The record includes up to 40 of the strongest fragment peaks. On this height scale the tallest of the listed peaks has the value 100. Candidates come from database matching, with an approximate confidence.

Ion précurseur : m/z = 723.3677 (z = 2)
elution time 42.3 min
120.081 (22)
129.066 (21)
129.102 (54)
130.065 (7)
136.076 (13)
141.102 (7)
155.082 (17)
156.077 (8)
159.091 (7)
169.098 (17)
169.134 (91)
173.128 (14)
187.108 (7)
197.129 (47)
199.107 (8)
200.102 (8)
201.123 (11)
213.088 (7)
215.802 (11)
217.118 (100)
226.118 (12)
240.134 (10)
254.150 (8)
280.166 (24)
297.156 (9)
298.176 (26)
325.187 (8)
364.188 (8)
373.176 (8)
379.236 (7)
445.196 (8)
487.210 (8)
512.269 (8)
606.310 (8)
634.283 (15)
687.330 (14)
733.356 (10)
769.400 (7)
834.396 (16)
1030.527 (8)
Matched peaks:
mz,ion
217.12,y2
298.18,int(PVT)
280.17,int(PVT-H2O)
120.08,Imm-F
129.07,b2
240.13,int(AAP)
297.16,b4
606.31,b12-H2O++
445.20,int(TVDE)
364.19,y3
512.27,int(PVTVD)
199.11,y2-H2O
200.10,b3
Candidates:
  GAAPVTVDEKNFPT (0.60)

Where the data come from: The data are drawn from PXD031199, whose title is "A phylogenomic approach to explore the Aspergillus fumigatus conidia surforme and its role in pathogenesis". The sample: material: conidial surface peptides (trypsin shaving); medium: potato dextrose agar. Proteolysis was carried out with trypsin. Measured on Q Exactive HF.